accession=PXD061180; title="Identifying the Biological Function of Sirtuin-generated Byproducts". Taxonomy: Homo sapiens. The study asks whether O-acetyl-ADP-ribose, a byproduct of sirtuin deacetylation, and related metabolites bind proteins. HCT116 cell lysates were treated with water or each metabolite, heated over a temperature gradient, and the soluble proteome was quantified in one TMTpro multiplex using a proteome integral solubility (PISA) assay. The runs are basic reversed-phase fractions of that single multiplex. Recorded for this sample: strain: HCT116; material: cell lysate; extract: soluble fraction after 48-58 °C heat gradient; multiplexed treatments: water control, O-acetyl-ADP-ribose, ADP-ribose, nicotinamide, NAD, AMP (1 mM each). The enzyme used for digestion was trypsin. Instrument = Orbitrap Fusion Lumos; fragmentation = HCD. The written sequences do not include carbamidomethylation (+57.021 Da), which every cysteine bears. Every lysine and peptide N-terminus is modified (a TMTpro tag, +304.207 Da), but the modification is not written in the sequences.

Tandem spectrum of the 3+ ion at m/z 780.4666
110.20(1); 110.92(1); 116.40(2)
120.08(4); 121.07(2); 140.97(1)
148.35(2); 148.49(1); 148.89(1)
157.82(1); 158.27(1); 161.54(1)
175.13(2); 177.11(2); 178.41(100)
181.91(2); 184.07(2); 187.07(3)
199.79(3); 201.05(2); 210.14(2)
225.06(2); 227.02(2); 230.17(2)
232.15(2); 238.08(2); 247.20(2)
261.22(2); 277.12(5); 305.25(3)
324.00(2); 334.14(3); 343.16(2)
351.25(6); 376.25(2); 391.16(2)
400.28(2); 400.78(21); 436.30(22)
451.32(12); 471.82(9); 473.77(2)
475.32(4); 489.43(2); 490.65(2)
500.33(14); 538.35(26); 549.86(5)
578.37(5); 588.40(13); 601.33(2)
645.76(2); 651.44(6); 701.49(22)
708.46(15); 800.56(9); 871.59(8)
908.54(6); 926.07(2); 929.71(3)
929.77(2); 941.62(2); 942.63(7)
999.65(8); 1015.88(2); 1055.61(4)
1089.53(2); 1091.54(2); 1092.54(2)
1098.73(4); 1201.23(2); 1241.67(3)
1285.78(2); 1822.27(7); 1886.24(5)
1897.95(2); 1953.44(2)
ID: AVLIVAAGVGEFEAGISK - high, 99%
Modified residues: only the fixed ones | Formula: C95[13C]14H181N21[15N]4O30 | Error: +1.0 ppm | Intensity explained: 35% | Bond coverage: 15 of 17 | Measured neutral mass: 2338.378 Da | Order taken from the database: G10-E11, E13-A14
Annotation: 120.08 (F immonium); 334.14 (internal-GEF); 343.16 (internal-GVGE); 376.25 (b1); 451.32 (y1); 475.32 (b2); 538.35 (y2); 588.40 (b3); 651.44 (y3); 701.49 (b4); 708.46 (y4); 800.56 (b5); 871.59 (b6); 908.54 (y6); 942.63 (b7); 999.65 (b8); 1055.61 (y7); 1098.73 (b9); 1241.67 (y9)